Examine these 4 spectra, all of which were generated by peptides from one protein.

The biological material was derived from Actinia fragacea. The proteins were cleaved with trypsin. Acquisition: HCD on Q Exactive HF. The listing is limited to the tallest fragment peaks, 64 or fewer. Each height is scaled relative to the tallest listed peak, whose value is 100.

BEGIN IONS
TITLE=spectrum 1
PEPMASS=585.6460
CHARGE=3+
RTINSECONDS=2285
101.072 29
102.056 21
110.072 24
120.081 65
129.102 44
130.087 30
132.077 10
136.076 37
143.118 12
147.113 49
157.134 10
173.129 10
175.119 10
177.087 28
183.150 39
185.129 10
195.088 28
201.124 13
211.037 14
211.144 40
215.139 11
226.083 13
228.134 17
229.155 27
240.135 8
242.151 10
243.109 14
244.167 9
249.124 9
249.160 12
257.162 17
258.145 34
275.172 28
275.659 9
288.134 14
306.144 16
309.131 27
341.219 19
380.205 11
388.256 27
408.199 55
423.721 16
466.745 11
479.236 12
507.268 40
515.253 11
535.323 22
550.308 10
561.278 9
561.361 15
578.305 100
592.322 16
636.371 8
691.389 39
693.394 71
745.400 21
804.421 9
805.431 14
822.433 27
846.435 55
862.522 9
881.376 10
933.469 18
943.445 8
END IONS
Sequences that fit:
- GHNVVALNQEGTFLQK | 0.99
Peaks accounted for: 101.072 immonium Q, 102.056 immonium E, 110.072 immonium H, 120.081 immonium F, 129.102 y(1)-H2O, 130.087 y(1)-NH3, 147.113 y(1), 157.134 AL-CO internal, 185.129 AL internal, 195.088 b(2), 228.134 LN internal, 242.151 LQ internal, 243.109 NQ internal, 249.124 TF internal, 257.162 y(2)-H2O, 258.145 y(2)-NH3, 275.172 y(2), 288.134 GTF-H2O internal, 306.144 GTF internal, 309.131 b(3), 380.205 a(4), 388.256 y(3), 408.199 b(4), 466.745 y(8)-H2O++, 507.268 b(5), 535.323 y(4), 550.308 a(6), 561.278 b(6)-NH3, 578.305 b(6), 636.371 y(5), 691.389 b(7), 693.394 y(6), 804.421 y(7)-H2O, 805.431 b(8), 822.433 y(7), 933.469 y(8)-NH3

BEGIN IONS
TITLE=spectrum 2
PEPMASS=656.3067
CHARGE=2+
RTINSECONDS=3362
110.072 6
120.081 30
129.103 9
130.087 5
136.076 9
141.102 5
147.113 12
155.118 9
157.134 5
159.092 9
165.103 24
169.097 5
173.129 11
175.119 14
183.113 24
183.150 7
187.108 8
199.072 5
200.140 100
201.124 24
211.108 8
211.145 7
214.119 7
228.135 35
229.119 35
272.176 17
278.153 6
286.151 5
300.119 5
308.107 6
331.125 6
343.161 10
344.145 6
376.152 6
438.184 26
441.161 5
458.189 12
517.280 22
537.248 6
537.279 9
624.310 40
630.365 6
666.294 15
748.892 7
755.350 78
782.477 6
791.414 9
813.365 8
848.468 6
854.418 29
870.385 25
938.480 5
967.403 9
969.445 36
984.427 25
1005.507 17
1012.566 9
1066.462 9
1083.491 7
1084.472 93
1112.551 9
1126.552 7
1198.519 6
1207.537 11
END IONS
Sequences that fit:
- LDVNGFEVC(cam)MK | 0.99
Peaks accounted for: 120.081 immonium F, 129.103 y(1)-H2O, 130.087 y(1)-NH3, 147.113 y(1), 201.124 a(2), 211.108 b(2)-H2O, 229.119 b(2), 278.153 y(2), 438.184 y(3), 537.248 y(4), 666.294 y(5), 813.365 y(6), 870.385 y(7), 967.403 y(8)-NH3, 984.427 y(8), 1066.462 y(9)-NH3, 1083.491 y(9), 1198.519 y(10)

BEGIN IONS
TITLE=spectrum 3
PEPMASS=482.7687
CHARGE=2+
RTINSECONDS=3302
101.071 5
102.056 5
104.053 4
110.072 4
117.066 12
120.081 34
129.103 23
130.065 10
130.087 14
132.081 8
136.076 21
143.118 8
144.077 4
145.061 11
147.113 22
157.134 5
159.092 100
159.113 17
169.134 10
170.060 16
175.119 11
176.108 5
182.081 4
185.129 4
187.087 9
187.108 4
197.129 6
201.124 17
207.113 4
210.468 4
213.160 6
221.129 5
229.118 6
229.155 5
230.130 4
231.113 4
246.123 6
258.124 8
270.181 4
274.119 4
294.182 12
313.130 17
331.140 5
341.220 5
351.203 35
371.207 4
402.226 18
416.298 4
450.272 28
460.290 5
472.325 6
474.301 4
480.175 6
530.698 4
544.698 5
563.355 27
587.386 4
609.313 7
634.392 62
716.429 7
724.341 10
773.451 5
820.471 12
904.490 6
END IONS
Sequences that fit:
- GSWALVGFK | 0.99
Peaks accounted for: 117.066 a(2), 120.081 immonium F, 129.103 y(1)-H2O, 130.087 y(1)-NH3, 145.061 b(2), 147.113 y(1), 157.134 AL-CO internal, 159.092 immonium W, 185.129 AL internal, 213.160 LV internal, 230.130 WA-CO internal, 246.123 SW-CO internal, 258.124 WA internal, 270.181 LVG internal, 274.119 SW internal, 294.182 y(2), 313.130 b(3)-H2O, 331.140 b(3), 341.220 ALVG internal, 351.203 y(3), 371.207 WAL internal, 402.226 y(7)-NH3++, 450.272 y(4), 563.355 y(5), 634.392 y(6), 820.471 y(7)

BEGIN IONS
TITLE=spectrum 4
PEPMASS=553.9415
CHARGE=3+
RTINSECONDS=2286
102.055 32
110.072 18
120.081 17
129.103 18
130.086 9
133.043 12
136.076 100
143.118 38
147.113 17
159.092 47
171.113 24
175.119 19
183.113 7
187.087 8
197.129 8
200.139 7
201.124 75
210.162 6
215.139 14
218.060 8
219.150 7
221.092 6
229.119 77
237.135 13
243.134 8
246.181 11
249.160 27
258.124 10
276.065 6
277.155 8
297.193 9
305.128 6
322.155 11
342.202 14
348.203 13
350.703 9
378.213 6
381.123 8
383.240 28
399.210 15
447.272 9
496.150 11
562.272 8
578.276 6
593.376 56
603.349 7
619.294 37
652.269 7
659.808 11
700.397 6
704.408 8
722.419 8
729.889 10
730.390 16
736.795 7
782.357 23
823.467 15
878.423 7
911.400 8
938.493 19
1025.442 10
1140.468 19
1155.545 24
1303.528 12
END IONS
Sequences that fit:
- VEIYGC(cam)DTEPIHVK | 0.99
Peaks accounted for: 102.055 immonium E, 110.072 immonium H, 129.103 y(1)-H2O, 130.086 y(1)-NH3, 133.043 immonium C(cam), 136.076 immonium Y, 147.113 y(1), 201.124 a(2), 215.139 EI-CO internal, 218.060 GC(cam) internal, 221.092 YG internal, 229.119 b(2), 237.135 HV internal, 243.134 EI internal, 246.181 y(2), 249.160 IY-CO internal, 276.065 C(cam)D internal, 277.155 IY internal, 297.193 y(5)++, 342.202 b(3), 348.203 PIH internal, 381.123 YGC(cam) internal, 383.240 y(3), 447.272 PIHV internal, 496.150 YGC(cam)D internal, 578.276 y(10)++, 593.376 y(5), 659.808 y(11)++, 704.408 y(6)-H2O, 722.419 y(6), 823.467 y(7), 938.493 y(8), 1155.545 y(10)

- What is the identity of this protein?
  Uncharacterized protein LOC116295095 (LOC116295095, A0A6P8I1A2, Actinia tenebrosa).

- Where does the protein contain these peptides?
  LDVNGFEVCMK (280-290), VEIYGCDTEPIHVK (821-834), GHNVVALNQEGTFLQK (865-880), GSWALVGFK (942-950).

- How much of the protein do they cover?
  5% (50 of 981 residues).